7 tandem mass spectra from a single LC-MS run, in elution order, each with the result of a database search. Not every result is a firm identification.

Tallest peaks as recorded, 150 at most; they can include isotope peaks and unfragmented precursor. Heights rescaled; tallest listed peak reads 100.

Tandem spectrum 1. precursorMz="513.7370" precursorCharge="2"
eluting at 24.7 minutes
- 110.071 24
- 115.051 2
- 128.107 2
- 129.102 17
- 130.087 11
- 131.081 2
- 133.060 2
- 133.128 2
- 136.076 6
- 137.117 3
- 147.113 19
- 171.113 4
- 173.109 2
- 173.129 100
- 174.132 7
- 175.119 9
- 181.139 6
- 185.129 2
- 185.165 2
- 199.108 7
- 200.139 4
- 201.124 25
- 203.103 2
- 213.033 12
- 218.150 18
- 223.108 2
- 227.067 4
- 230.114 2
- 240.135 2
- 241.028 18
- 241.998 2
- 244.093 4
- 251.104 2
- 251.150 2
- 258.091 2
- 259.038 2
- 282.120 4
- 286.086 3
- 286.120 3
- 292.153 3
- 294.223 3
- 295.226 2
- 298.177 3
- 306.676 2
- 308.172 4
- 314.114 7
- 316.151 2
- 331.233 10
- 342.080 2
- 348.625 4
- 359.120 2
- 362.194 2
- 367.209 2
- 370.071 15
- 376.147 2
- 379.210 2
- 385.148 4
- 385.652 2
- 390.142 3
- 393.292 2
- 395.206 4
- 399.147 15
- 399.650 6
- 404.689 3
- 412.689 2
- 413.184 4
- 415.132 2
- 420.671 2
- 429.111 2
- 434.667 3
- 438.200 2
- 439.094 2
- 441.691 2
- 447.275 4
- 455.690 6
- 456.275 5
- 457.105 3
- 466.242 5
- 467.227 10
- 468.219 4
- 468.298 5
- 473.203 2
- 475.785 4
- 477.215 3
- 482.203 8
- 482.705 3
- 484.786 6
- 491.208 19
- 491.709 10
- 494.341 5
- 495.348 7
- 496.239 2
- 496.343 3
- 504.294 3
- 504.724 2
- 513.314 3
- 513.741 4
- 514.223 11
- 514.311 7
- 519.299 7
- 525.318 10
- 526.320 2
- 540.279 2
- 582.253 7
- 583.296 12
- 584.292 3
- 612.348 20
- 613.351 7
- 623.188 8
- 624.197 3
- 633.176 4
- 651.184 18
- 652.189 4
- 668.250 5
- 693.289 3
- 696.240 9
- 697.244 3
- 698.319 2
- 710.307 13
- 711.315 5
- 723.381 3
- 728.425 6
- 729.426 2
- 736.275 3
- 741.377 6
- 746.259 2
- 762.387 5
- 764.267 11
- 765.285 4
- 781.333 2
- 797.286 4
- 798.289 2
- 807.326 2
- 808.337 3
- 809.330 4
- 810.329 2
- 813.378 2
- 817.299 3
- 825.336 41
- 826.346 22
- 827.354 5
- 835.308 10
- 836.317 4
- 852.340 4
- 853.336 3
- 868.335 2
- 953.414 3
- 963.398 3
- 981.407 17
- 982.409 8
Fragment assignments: 147.113 y1, 218.150 y2, 331.233 y3, 468.298 y4, 525.318 y5, 612.348 y6, 306.676 y6 2+, 741.377 y7, 286.086 b2, 415.132 b3, 696.240 b6, 348.625 b6 2+, 809.330 b7, 129.102 y1-H2O, 130.087 y1-NH3, 200.139 y2-H2O, 201.124 y2-NH3, 723.381 y7-H2O, 362.194 y7-H2O 2+, 258.091 a2, 668.250 a6, 781.333 a7, 504.724 p-H2O 2+, 513.741 p 2+, 282.120 int SGH, 308.172 int GHL, 379.210 int GHLA, 395.206 int SGHL, 110.071 immonium H, 526.320 y5 13C, 613.351 y6 13C, 697.244 b6 13C, 810.329 b7 13C
Sequences that fit: {"C[+125.0477]GESGHLAK": "90%"}

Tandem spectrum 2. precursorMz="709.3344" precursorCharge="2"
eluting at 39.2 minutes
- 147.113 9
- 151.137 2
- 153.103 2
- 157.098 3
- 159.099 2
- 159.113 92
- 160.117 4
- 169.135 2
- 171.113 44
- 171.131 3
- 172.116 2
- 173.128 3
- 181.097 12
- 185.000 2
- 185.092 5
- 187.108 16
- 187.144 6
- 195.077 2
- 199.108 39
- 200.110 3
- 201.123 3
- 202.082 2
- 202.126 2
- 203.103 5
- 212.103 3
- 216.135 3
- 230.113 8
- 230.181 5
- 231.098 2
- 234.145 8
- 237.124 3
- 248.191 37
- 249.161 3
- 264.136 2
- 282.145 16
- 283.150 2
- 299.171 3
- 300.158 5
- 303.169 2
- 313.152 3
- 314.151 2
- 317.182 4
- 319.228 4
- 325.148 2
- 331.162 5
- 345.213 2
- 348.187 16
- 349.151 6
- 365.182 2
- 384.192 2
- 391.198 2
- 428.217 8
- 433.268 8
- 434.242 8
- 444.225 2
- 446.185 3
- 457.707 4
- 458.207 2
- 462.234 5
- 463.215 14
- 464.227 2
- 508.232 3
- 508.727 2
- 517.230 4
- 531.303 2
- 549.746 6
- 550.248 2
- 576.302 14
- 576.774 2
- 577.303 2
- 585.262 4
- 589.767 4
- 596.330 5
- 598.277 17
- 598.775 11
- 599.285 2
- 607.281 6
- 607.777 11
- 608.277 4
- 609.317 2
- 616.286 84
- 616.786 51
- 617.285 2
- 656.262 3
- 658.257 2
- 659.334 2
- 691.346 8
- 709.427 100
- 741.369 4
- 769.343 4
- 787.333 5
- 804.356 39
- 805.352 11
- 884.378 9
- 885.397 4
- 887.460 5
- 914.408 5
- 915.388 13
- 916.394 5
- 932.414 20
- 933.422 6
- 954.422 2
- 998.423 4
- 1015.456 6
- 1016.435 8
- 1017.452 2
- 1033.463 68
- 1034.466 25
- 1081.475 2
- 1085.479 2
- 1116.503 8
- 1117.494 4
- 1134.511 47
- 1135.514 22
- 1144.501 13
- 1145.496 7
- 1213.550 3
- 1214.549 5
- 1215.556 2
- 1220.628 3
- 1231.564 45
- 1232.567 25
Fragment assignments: 147.113 y1, 234.145 y2, 348.187 y3, 463.215 y4, 576.302 y5, 804.356 y6, 932.414 y7, 1033.463 y8, 517.230 y8 2+, 1134.511 y9, 1231.564 y10, 616.286 y10 2+, 187.108 b2, 216.135 y2-H2O, 331.162 y3-NH3, 446.185 y4-NH3, 787.333 y6-NH3, 914.408 y7-H2O, 915.388 y7-NH3, 457.707 y7-H2O 2+, 1015.456 y8-H2O, 1016.435 y8-NH3, 508.232 y8-H2O 2+, 508.727 y8-NH3 2+, 1116.503 y9-H2O, 1213.550 y10-H2O, 607.281 y10-H2O 2+, 607.777 y10-NH3 2+, 159.113 a2, 171.113 int PT-CO, 181.097 int PT-H2O, 185.092 int TT-H2O, 199.108 int PT, 202.082 int NS, 203.103 int TT, 212.103 int TQ-H2O, 230.113 int TQ, 282.145 int PTT-H2O, 300.158 int PTT, 428.217 int PTTQ, 160.117 a2 13C, 172.116 int PT-CO 13C, 200.110 int PT 13C, 283.150 int PTT-H2O 13C, 458.207 y7-H2O 2+ 13C, 577.303 y5 13C, 608.277 y10-NH3 2+ 13C, 616.786 y10 2+ 13C, 617.285 y10 2+ 13C2, 805.352 y6 13C, 916.394 y7-NH3 13C, 933.422 y7 13C, 1034.466 y8 13C, 1135.514 y9 13C, 1232.567 y10 13C
Sequences that fit: {"SVPTTQC[+125.0477]LDNSK": "90%"}

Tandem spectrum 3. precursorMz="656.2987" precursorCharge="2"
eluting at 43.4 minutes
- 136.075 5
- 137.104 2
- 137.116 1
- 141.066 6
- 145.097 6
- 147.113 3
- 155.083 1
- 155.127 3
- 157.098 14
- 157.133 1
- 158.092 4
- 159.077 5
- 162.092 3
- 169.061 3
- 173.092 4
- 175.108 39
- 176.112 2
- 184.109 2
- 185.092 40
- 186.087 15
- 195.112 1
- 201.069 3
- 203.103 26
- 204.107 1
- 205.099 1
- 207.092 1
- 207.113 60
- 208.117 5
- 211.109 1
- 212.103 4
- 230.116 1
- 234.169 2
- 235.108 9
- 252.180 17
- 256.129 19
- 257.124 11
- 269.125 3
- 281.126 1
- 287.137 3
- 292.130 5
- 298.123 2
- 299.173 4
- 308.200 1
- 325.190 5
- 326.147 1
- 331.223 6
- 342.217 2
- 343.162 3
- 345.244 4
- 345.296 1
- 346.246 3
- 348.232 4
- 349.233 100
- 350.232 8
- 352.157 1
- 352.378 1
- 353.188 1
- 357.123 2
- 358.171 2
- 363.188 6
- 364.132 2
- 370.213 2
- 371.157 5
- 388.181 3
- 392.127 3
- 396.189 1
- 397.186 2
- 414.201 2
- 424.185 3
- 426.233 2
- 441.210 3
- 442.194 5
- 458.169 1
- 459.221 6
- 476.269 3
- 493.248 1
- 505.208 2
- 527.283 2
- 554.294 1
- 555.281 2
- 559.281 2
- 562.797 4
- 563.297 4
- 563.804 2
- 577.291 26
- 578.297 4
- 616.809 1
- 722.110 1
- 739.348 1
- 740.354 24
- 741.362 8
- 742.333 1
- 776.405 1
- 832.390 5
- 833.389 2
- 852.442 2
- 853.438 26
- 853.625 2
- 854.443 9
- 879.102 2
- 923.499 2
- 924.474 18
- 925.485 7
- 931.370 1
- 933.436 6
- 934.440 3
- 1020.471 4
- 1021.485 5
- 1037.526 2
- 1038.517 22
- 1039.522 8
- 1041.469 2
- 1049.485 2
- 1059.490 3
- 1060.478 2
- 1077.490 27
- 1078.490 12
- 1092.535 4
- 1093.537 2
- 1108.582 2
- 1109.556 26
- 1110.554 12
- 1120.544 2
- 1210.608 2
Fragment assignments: 147.113 y1, 363.188 y3, 476.269 y4, 832.390 y6, 933.436 y7, 1020.471 y8, 1077.490 y9, 235.108 b2, 292.130 b3, 207.113 a2, 208.117 a2 13C, 833.389 y6 13C, 934.440 y7 13C, 1078.490 y9 13C
Sequences that fit: {"SFGSTC[+125.0477]QLSEK": "90%"}

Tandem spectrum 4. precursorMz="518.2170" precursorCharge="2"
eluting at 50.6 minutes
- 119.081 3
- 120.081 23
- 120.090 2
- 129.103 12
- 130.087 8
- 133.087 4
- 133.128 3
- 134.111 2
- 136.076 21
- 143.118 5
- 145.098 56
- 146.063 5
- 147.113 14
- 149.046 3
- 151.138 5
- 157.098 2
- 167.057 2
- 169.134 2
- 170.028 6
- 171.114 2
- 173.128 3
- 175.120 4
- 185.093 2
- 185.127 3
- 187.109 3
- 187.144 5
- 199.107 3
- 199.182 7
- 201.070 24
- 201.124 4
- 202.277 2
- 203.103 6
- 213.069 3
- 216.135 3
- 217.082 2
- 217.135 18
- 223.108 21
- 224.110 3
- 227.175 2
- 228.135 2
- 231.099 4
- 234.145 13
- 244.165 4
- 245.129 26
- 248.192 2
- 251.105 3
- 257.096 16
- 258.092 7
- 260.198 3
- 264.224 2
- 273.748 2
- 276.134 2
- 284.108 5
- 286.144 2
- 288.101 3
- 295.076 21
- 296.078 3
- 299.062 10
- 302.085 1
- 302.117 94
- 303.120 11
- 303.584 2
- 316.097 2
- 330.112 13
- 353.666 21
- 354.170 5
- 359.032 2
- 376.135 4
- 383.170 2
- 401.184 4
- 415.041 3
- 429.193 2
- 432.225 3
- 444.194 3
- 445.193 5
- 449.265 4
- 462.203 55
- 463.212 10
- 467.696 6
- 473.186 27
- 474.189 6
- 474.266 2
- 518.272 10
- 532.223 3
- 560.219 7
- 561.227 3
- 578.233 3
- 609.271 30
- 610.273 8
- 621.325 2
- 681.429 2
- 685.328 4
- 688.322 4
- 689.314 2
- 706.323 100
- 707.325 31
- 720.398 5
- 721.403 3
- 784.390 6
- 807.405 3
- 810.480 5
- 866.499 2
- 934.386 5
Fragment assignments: 147.113 y1, 234.145 y2, 462.203 y3, 609.271 y4, 706.323 y5, 353.666 y5 2+, 934.386 y6, 467.696 y6 2+, 330.112 b2, 129.103 y1-H2O, 130.087 y1-NH3, 216.135 y2-H2O, 444.194 y3-H2O, 302.117 a2, 217.135 int PF-CO, 245.129 int PF, 288.101 int C[+125.0477]S-CO, 316.097 int C[+125.0477]S, 376.135 int FC[+125.0477], 473.186 int C[+125.0477]PF, 560.219 int PFC[+125.0477]S, 120.081 immonium F, 303.120 a2 13C, 354.170 y5 2+ 13C, 474.189 int C[+125.0477]PF 13C, 561.227 int PFC[+125.0477]S 13C, 610.273 y4 13C, 707.325 y5 13C
Sequences that fit: {"TC[+125.0477]PFC[+125.0477]SK": "90%"}

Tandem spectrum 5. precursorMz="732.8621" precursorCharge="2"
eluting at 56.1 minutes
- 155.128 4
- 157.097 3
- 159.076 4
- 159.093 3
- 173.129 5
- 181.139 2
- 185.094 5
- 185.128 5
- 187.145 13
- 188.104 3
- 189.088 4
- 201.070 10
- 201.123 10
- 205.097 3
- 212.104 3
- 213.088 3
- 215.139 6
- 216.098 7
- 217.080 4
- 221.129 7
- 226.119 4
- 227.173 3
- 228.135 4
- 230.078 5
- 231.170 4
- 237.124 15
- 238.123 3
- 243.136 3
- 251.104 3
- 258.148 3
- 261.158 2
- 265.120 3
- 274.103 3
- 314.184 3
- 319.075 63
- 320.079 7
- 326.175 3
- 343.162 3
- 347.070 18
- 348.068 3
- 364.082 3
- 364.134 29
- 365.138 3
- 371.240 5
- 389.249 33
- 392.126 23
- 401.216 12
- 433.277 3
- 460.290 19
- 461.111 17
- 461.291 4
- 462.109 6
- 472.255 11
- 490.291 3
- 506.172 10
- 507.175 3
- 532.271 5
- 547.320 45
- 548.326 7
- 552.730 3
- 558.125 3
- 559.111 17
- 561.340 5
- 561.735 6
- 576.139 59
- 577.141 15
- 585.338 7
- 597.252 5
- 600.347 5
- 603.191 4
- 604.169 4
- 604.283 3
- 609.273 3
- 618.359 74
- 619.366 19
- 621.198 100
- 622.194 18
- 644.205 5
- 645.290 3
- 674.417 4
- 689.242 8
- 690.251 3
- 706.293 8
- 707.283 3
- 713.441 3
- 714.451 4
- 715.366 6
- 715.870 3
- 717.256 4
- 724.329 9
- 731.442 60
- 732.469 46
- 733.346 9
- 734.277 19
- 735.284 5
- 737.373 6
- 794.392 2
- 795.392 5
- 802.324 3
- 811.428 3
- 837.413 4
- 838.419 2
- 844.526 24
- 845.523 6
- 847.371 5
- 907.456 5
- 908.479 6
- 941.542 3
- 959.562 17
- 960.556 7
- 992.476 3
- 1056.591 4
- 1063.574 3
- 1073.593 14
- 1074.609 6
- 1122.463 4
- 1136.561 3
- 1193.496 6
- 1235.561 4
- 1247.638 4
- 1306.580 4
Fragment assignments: 389.249 y2, 460.290 y3, 547.320 y4, 618.359 y5, 844.526 y7, 959.562 y8, 1073.593 y9, 392.126 b2, 506.172 b3, 621.198 b4, 847.371 b6, 371.240 y2-H2O, 600.347 y5-H2O, 713.441 y6-H2O, 941.542 y8-H2O, 603.191 b4-H2O, 604.169 b4-NH3, 717.256 b5-NH3, 201.070 a1, 364.134 a2, 159.076 int AS, 185.128 int LA, 227.173 int LL, 230.078 int ND, 314.184 int AK[+114.0429], 343.162 int NDL, 401.216 int SAK[+114.0429], 472.255 int ASAK[+114.0429], 365.138 a2 13C, 461.291 y3 13C, 507.175 b3 13C, 548.326 y4 13C, 619.366 y5 13C, 845.523 y7 13C
Sequences that fit: {"C[+125.0477]YNDLLASAK[+114.0429]K": "55%", "C[+125.0477]YNDLLASAKK[+114.0429]": "30%"}
These differ only in where the modification sits.

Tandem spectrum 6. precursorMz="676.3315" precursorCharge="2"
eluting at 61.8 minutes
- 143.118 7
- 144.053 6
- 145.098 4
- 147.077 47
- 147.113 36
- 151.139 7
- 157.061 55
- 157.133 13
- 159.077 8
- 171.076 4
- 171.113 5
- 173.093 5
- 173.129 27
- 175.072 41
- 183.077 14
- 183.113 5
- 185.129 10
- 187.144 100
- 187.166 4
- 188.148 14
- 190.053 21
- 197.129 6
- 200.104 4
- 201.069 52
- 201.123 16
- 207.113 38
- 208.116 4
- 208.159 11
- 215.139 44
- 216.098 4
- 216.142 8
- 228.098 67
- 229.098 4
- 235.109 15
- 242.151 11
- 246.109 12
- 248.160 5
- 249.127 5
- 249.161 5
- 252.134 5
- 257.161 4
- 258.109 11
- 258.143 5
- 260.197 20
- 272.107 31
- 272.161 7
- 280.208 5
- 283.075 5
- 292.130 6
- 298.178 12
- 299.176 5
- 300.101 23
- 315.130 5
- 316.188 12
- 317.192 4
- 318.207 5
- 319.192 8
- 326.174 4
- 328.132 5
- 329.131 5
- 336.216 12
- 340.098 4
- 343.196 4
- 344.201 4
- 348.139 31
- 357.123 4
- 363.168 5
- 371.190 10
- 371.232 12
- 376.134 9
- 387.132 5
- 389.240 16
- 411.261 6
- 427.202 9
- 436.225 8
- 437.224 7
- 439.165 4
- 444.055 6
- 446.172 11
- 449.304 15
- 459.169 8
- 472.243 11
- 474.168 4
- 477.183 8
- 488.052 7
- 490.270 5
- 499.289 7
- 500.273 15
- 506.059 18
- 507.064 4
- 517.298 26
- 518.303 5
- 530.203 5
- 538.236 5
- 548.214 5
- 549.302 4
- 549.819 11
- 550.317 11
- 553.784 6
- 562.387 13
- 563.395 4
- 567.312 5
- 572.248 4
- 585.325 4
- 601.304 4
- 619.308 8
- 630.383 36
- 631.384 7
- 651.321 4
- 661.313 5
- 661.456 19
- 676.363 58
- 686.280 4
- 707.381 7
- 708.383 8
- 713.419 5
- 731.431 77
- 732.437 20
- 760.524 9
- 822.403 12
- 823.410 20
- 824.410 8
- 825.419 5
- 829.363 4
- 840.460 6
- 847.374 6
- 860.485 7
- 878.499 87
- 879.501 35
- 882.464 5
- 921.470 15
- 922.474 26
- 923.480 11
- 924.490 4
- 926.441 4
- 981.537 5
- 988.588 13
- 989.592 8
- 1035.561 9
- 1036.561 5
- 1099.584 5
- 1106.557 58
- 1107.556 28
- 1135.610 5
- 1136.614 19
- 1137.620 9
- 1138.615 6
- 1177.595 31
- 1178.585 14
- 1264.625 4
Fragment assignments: 147.113 y1, 260.197 y2, 389.240 y3, 517.298 y4, 630.383 y5, 731.431 y6, 878.499 y7, 1106.557 y8, 553.784 y8 2+, 1177.595 y9, 1264.625 y10, 175.072 b2, 246.109 b3, 474.168 b4, 371.232 y3-H2O, 499.289 y4-H2O, 500.273 y4-NH3, 713.419 y6-H2O, 860.485 y7-H2O, 157.061 b2-H2O, 228.098 b3-H2O, 147.077 a2, 446.172 a4, 343.196 int TLQ, 371.190 int LQE, 387.132 int SAC[+125.0477], 459.169 int C[+125.0477]FT-H2O, 472.243 int TLQE, 477.183 int C[+125.0477]FT, 490.270 int FTLQ, 548.214 int AC[+125.0477]FT, 518.303 y4 13C, 631.384 y5 13C, 732.437 y6 13C, 879.501 y7 13C, 1107.556 y8 13C
Sequences that fit: {"SSAC[+125.0477]FTLQELK": "90%"}

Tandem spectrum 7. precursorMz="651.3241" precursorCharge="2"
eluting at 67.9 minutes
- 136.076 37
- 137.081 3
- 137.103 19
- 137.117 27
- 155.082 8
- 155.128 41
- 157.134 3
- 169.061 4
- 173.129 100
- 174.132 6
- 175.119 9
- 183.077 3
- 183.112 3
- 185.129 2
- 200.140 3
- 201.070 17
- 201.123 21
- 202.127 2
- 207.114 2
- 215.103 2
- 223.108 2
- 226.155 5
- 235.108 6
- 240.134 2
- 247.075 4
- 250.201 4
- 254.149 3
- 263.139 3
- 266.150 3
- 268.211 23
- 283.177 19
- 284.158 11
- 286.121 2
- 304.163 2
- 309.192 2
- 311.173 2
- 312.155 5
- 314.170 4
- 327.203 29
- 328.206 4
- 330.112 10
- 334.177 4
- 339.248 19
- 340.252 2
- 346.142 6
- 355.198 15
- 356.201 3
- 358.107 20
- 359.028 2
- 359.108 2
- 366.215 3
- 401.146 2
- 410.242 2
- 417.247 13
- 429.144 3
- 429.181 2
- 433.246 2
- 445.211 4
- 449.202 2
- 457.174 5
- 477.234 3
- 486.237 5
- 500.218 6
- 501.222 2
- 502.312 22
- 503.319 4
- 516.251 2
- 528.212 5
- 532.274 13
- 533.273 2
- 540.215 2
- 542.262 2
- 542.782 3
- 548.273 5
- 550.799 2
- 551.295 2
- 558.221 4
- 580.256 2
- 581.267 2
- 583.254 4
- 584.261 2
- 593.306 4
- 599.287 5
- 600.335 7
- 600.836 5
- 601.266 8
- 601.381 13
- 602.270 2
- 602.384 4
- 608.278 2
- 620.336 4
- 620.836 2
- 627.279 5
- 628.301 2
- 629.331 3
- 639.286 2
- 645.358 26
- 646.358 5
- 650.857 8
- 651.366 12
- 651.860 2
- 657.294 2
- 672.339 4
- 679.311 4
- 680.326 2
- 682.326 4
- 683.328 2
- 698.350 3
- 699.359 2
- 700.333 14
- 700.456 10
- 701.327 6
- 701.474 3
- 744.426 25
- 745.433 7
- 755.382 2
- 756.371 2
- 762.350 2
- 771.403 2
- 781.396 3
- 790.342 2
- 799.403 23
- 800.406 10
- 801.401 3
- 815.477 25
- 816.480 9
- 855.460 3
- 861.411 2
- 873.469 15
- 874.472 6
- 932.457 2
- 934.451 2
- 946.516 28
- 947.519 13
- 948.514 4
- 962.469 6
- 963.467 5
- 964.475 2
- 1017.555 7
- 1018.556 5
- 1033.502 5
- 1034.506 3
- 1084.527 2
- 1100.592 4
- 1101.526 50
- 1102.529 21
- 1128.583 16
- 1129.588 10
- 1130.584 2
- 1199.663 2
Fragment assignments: 175.119 y1, 304.163 y2, 417.247 y3, 532.274 y4, 645.358 y5, 744.426 y6, 873.469 y7, 1101.526 y8, 201.123 b2, 429.181 b3, 558.221 b4, 657.294 b5, 855.460 y7-H2O, 542.262 y8-H2O 2+, 183.112 b2-H2O, 540.215 b4-H2O, 639.286 b5-H2O, 173.129 a2, 457.174 int C[+125.0477]EV, 174.132 a2 13C, 202.127 b2 13C, 533.273 y4 13C, 646.358 y5 13C, 745.433 y6 13C, 874.472 y7 13C, 1102.529 y8 13C
Sequences that fit: {"SIC[+125.0477]EVLDLER": "90%"}

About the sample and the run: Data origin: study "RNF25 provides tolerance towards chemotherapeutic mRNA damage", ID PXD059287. Biological source: Homo sapiens. Experimental condition: strain: HAP1; material: cells; dose: 5 µM; time: 4 hours; extract: diGly (ubiquitin remnant) peptide enrichment. The protein sample was treated with trypsin for digestion. The peptide ions were fragmented by HCD; the mass spectrometer was Q Exactive Plus.